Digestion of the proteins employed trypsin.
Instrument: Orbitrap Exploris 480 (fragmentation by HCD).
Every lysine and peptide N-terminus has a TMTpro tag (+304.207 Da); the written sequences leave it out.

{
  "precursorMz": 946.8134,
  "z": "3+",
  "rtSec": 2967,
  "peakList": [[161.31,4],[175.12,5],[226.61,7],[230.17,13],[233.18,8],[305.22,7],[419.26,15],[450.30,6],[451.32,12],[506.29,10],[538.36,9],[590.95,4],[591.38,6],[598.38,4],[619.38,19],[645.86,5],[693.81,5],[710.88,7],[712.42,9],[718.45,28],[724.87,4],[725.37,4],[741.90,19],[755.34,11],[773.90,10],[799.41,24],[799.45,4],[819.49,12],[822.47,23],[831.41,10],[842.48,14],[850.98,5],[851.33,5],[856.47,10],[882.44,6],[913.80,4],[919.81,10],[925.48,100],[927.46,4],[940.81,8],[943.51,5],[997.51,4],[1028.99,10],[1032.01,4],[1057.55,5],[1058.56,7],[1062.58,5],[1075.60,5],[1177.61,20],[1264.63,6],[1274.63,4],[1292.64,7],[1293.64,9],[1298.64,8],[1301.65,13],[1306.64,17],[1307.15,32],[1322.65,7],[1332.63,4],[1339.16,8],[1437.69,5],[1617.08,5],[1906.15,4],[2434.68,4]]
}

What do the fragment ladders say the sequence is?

The precursor sits at m/z 946.8134 with charge 3+, so the neutral mass is 2837.418 Da.

y series read C-terminus first; origin at water plus a proton (19.018):
y1 451.32: +432.30 = K(+304.21)
y2 538.36: +87.04 = S
y4 712.42: +174.06 = possibly A + C, or S + S (order not shown)
y5 799.45: +87.03 = S
y6 856.47: +57.02 = G
y7 943.51: +87.04 = S
y8 1057.55: +114.04 = N
MH+ - last y ion: 1780.88 = a gap (residues unknown)

b-ion series, N-terminus onward, starting at 1.007 (a proton):
b1 419.26: +418.25 = N with the terminal +304.21
b2 506.29: +87.03 = S
b3 619.38: +113.09 = L/I
b4 718.45: +99.07 = V
b5 819.49: +101.04 = T
b? 1062.58: +243.09 = possibly D + Q, or E + N, or G + W (order not shown)
b? 1177.61: +115.03 = D
b? 1292.64: +115.03 = D

Given the precursor mass, the b ion at 1292.64 and the y ion at 1057.55 break bonds that are 489.24 apart: a gap (residues unknown)

What the steps support is NSLVT<243.09>DD<489.24>NSGS<174.06>SK; they leave the rest open. L = Leu or Ile.

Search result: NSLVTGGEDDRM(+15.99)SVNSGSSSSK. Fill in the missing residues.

- GGE: calculated 243.086, observed 243.09
- RM(+15.99)SV: calculated 489.237, observed 489.24
- SS: calculated 174.064, observed 174.06
The whole peptide comes to 2837.396 Da, against 2837.418 measured.

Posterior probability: 0.99
Identified fragments:
  451.32 y1
  538.36 y2
  712.42 y4
  799.45 y5
  856.47 y6
  943.51 y7
  1057.55 y8
  773.90 y12++
  831.41 y13++
  419.26 b1
  506.29 b2
  619.38 b3
  718.45 b4
  819.49 b5
  1062.58 b8
  1177.61 b9
  1292.64 b10
  724.87 b11++
  741.90 y12-CH4SO++
  799.41 y13-CH4SO++
  1274.63 b10-H2O
  882.44 b14-H2O++
  591.38 a3
  925.48 precursor-CH4SO+++
  940.81 precursor-H2O+++
  305.22 cleaved tag
  725.37 b11++ isotope
  1293.64 b10 isotope